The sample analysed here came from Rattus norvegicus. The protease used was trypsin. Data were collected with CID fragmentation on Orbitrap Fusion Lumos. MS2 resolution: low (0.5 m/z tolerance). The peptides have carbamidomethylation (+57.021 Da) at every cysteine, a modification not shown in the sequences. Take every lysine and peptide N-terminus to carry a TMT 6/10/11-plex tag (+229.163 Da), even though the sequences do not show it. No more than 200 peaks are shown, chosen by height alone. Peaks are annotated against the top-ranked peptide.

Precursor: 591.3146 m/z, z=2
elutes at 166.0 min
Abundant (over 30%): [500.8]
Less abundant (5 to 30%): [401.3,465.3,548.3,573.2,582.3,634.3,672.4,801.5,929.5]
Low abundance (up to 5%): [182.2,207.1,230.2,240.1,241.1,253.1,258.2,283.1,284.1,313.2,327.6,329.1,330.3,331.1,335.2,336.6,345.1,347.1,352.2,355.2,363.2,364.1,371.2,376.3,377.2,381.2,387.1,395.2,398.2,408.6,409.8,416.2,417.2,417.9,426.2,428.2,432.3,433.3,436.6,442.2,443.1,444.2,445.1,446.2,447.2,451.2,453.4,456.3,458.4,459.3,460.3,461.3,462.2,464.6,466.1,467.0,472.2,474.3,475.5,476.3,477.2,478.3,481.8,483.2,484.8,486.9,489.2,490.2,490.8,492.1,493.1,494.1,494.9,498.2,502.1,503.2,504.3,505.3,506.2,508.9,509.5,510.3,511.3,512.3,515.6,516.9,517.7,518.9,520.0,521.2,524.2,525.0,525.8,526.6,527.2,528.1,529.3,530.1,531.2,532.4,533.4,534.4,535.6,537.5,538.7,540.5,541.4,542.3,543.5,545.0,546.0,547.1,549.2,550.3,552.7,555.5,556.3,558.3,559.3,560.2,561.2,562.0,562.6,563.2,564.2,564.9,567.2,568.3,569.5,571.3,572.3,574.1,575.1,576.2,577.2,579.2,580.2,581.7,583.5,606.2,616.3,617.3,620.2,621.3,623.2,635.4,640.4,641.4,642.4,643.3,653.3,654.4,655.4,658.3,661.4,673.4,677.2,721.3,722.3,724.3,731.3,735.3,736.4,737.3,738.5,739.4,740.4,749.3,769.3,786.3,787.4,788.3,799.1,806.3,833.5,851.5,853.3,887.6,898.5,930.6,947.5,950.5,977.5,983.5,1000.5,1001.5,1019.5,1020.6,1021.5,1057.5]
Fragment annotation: y2 +AY (253.1) | y3 +Q (381.2) | y4 +E (510.3) | b4 (672.4) | b5 +E (801.5) | b6 +Q (929.5) | b7 +A (1000.5) | y4-H2O (492.1) | precursor-H2O++ (582.3) | y4-H2O iso1 (493.1) | b4 iso1 (673.4) | b6 iso1 (930.6) | b7 iso1 (1001.5)
Possible peptides:
1. DLTLEQAY	99%
Modified residues: only the fixed ones | Formula: C50[13C]4H85N10[15N]O18 | Precursor mass error: -2.7 ppm | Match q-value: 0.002 | Precursor neutral mass: 1180.615 Da | Peptide ends: one end was not made by the enzyme | Order taken from the database: D1-L4